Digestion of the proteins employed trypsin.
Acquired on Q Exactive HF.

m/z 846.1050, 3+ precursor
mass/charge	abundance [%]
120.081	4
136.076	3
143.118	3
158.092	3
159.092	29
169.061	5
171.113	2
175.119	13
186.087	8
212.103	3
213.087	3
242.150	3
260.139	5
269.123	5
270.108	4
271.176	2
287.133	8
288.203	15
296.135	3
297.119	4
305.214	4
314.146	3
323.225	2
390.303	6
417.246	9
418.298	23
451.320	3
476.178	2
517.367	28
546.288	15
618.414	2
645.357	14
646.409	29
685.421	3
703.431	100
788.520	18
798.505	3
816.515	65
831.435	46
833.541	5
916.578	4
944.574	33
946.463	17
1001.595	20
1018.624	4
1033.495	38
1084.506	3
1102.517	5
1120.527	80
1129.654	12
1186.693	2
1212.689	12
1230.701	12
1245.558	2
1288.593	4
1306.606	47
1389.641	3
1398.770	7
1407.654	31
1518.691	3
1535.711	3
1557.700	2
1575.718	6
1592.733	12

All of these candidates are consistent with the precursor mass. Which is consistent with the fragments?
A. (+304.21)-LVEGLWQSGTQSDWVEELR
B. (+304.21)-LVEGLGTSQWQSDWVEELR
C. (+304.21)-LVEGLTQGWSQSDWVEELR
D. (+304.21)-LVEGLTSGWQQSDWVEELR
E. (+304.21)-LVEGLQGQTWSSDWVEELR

Best fit: E
Count the b and y ions that match: 13 for A, 13 for B, 13 for C, 13 for D and 22 for E.

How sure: high
Fragment matches:
- 143.118: internal-GL-CO
- 158.092: y_1-NH3+
- 159.092: immonium W
- 171.113: internal-GL
- 175.119: y_1+
- 186.087: internal-QG
- 242.150: internal-LQ
- 269.123: internal-GQT-H2O
- 271.176: y_2-NH3+
- 287.133: internal-GQT
- 288.203: y_2+
- 305.214: tag ion
- 314.146: internal-QGQ
- 390.303: a_1+
- 417.246: y_3+
- 418.298: b_1+
- 476.178: internal-WSSD
- 517.367: b_2+
- 546.288: y_4+
- 618.414: a_3+
- 645.357: y_5+
- 646.409: b_3+
- 685.421: b_4-H2O+
- 703.431: b_4+
- 788.520: a_5+
- 798.505: b_5-H2O+
- 816.515: b_5+
- 831.435: y_6+
- 916.578: a_6+
- 944.574: b_6+
- 946.463: y_7+
- 1001.595: b_7+
- 1033.495: y_8+
- 1102.517: y_9-H2O+
- 1120.527: y_9+
- 1129.654: b_8+
- 1212.689: b_9-H2O+
- 1230.701: b_9+
- 1288.593: y_10-H2O+
- 1306.606: y_10+
- 1389.641: y_11-H2O+
- 1398.770: b_10-H2O+
- 1407.654: y_11+
- 1518.691: y_12-NH3+
- 1535.711: y_12+
- 1575.718: y_13-NH3+
- 1592.733: y_13+